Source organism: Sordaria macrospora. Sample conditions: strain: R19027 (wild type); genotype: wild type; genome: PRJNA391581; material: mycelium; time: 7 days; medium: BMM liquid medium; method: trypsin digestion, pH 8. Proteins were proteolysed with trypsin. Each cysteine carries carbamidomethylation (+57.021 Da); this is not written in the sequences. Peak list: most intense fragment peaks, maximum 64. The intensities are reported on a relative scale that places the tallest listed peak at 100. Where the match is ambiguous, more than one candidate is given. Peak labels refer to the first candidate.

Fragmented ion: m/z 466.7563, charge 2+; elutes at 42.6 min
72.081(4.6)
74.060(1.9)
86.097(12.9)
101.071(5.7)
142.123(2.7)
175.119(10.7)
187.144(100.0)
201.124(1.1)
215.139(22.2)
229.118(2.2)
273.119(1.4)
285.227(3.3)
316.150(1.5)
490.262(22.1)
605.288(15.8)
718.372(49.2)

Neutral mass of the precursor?
931.498 Da [(m/z − 1.00728) × 2].

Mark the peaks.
{"y1": 175.119, "y4": 490.262, "y5": 605.288, "y6": 718.372, "b2": 215.139, "y2-NH3": 273.119, "a1": 74.060, "a2": 187.144, "internal-SL": 201.124, "internal-LD": 229.118, "internal-LDS": 316.150, "L/I immonium": 86.097}

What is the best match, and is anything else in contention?
TILDSLDR [high, 99%]

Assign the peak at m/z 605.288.
m/z 605.288, ion y5, the last 5 residues (DSLDR), charge 1+.

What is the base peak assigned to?
The annotation at m/z 187.144 is a2, which stands for the first 2 residues (TI), charge 1+, minus CO.

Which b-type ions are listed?
b2.

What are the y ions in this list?
y1, y4, y5 and y6.